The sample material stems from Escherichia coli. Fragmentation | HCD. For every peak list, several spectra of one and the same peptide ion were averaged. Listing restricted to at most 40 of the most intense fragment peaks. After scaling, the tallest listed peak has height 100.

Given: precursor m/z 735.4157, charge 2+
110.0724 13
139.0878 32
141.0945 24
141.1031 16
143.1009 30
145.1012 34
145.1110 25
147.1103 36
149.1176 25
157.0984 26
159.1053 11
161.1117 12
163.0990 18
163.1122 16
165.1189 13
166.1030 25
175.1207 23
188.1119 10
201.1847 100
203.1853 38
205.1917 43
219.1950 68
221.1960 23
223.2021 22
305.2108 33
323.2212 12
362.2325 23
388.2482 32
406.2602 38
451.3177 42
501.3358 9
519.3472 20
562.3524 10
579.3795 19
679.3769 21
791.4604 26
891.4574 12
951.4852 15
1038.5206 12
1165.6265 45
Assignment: [iTRAQ8plex]-TIC[Carbamidomethyl]PDQK[iTRAQ8plex], 0.99
Formula: C49[13C]14H108N16[15N]2O19S
Theoretical neutral mass: 1468.8169 Da
Intensity explained: 23%
Protein: Formyltetrahydrofolate deformylase (purU, P37051)
Position in protein: 11-17
Taxon: Escherichia coli
Order not shown by the fragments: P4-D5
Fragment assignments:
  451.3177 y1
  406.2602 b1
  305.2108 cleaved tag
  791.4604 y4
  679.3769 b3
  519.3472 b2
  579.3795 y2
  951.4852 y5
  891.4574 b5
  562.3524 y2-NH3
  501.3358 b2-H2O